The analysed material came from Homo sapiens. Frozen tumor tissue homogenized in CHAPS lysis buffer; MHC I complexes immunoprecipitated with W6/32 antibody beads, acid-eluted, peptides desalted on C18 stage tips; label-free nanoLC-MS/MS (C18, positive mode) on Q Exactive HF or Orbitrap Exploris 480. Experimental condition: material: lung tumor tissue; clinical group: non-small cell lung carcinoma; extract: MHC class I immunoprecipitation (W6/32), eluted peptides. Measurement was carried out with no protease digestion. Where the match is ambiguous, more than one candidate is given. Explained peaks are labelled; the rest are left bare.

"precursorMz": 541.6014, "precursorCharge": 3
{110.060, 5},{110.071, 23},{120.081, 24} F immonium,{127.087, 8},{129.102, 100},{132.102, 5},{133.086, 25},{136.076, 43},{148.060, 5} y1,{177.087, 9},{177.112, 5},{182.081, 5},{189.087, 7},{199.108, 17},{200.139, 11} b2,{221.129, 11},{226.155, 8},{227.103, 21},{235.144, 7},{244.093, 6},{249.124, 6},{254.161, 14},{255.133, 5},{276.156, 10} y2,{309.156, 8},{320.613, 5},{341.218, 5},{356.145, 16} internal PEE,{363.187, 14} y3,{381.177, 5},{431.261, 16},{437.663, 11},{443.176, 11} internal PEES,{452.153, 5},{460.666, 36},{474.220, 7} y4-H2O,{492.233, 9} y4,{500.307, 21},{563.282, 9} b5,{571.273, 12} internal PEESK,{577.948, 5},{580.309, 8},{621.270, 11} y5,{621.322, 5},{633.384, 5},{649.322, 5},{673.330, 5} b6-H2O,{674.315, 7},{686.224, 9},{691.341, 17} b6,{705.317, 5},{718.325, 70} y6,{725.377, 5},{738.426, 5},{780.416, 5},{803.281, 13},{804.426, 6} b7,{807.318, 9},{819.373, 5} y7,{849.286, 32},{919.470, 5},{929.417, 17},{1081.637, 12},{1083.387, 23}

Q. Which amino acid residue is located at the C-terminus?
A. Glutamate (E)

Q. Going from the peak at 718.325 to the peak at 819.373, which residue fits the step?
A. The distance between the peaks is 101.048, which fits the residue mass of threonine (T), 101.048.

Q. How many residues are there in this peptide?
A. Residue count: 14.

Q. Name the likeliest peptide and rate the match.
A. AKTFDQLTPEESKE
Assignment confidence: very high, 99%

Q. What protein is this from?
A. Calumenin (CALU, O43852), residues 58 to 71.

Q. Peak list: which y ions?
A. y1, y2, y3, y4, y5, y6 and y7.